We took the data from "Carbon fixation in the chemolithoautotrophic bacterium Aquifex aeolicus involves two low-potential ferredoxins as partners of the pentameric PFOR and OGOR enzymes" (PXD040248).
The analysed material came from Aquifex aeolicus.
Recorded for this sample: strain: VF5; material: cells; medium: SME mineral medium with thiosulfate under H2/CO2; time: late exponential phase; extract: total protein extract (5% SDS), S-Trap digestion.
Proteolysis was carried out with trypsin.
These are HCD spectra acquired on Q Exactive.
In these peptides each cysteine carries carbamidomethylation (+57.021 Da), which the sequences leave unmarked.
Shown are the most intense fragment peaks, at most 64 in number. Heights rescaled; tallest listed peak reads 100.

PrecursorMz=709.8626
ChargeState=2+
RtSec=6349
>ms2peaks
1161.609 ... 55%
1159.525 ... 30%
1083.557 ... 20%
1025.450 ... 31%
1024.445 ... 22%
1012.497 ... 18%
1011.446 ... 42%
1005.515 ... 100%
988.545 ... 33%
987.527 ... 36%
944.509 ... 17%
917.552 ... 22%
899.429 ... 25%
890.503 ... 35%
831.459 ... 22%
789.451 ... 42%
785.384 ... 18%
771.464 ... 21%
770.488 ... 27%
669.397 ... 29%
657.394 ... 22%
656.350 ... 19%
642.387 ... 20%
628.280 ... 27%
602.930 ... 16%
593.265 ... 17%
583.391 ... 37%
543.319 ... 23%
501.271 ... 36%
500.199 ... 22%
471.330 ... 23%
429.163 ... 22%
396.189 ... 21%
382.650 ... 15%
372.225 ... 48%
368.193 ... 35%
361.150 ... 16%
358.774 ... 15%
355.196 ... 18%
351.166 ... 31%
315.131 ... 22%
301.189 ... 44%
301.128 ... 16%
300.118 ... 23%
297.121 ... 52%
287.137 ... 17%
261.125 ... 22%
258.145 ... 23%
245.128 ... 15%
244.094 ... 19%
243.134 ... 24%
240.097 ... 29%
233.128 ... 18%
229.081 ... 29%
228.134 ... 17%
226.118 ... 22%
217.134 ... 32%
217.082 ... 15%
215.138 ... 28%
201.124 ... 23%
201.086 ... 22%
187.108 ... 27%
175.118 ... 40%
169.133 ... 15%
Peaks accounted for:
| m/z | ion |
|---|---|
| 301.189 | y3 +GPK |
| 543.319 | y5 +EI |
| 642.387 | y6 +V |
| 789.451 | y7 +F |
| 890.503 | y8 +T |
| 1005.515 | y9 +D |
| 1161.609 | y11 +GV |
| 315.131 | b3 +EQG |
| 987.527 | y9-H2O |
| 240.097 | b2-H2O |
| 297.121 | b3-H2O |
| 396.189 | b4-H2O |
| 287.137 | a3 |
Best match: EQGVDTFVEIGPK
Conf.: 99%
Modified residues: none
Formula: C63H99N15O22
Mass error: +1.2 ppm
Matched intensity: 29%
Backbone bonds with an ion: 8 of 12
Protein: Malonyl CoA-acyl carrier protein transacylase (fabD, O67041)
Protein positions: 281-293
Neutral mass: 1417.711 Da
Order taken from the database: E1-Q2, E9-I10, G11-K13